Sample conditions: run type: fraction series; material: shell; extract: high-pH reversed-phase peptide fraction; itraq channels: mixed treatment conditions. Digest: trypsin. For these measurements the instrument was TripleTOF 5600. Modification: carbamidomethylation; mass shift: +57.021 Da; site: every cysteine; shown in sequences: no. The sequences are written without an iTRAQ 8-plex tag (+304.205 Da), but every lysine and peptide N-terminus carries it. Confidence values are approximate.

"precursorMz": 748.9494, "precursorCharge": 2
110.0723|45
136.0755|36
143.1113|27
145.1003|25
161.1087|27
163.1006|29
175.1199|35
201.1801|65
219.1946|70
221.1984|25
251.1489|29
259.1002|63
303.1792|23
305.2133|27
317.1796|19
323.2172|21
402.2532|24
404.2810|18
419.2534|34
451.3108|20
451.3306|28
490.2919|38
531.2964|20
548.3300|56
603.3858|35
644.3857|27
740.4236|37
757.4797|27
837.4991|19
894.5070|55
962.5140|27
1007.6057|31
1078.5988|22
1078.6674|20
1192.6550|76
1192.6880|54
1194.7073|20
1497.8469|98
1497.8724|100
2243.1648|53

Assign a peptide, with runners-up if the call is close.
1. NALHLLEVAGR: 99%

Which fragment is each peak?
| m/z | ion |
|---|---|
| 175.1199 | y1 |
| 303.1792 | y3 |
| 402.2532 | y4 |
| 531.2964 | y5 |
| 644.3857 | y6 |
| 894.5070 | y8 |
| 1007.6057 | y9 |
| 419.2534 | b1 |
| 490.2919 | b2 |
| 603.3858 | b3 |
| 740.4236 | b4 |
| 548.3300 | b7^2 |
| 1194.7073 | b8 |
| 1078.5988 | b7-NH3 |
| 110.0723 | imm(H) |
| 305.2133 | cleaved tag |

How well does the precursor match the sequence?
The mass error is +4.3 ppm, as the calculated m/z is 748.9462.

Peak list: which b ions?
b1, b2, b3, b4, b7 and b8.